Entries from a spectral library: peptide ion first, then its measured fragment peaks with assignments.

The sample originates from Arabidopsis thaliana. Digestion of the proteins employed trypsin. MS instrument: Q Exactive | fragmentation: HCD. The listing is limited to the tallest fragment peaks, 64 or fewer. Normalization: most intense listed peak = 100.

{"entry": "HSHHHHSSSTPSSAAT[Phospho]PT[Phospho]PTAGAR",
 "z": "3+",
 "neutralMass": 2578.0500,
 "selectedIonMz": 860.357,
 "peaks": [[225.098, 11, "b2"], [226.239, 11], [226.255, 17], [303.177, 8, "y3"], [326.136, 3], [362.157, 4, "b3"], [374.214, 4, "y4"], [387.171, 5, "b6++"], [425.694, 8, "y8++"], [430.689, 5, "b7++"], [467.214, 5, "y9-H3PO4++"], [497.233, 5], [499.215, 5, "b4"], [550.232, 12], [559.237, 15, "b10-H2O++"], [568.242, 13, "b10++"], [572.315, 43, "y6"], [607.765, 4, "b11-H2O++"], [636.275, 10, "b5"], [651.278, 4, "b12-H2O++"], [655.349, 5, "y7-H3PO4"], [660.286, 4, "b12++"], [673.808, 8, "y14-H3PO4++"], [685.791, 6], [694.794, 9, "b13-H2O++"], [703.802, 6, "b13++"], [721.309, 4], [722.796, 6, "y14++"], [730.314, 11, "b14-H2O++"], [739.319, 14, "b14++"], [752.405, 37, "y8-H3PO4"], [770.415, 6], [773.334, 8, "b6"], [774.838, 14, "b15++"], [789.036, 6], [795.039, 17], [798.343, 4], [801.042, 5], [807.351, 11], [815.693, 7], [816.356, 72, "b16-H3PO4++"], [821.695, 14], [827.698, 100, "p-H3PO4+++"], [833.699, 5], [835.441, 6], [848.351, 10], [850.382, 40, "y8"], [854.354, 23, "p-H2O+++"], [865.351, 4, "b16++"], [906.385, 6], [906.908, 5], [923.406, 4, "y19-H3PO4++"], [933.418, 9, "y9-H3PO4"], [955.391, 15, "b18-H3PO4++"], [972.400, 4, "y19++"], [1004.464, 5, "y10-H3PO4"], [1099.459, 6], [1102.432, 5, "y10"], [1117.466, 14, "b10-H2O"], [1135.478, 7, "b10"], [1346.609, 9, "y14-H3PO4"], [1444.583, 7, "y14"], [1631.708, 4, "b16-H3PO4"], [1632.704, 5, "b16-H3PO4 iso1"]]}
Confidence: 99%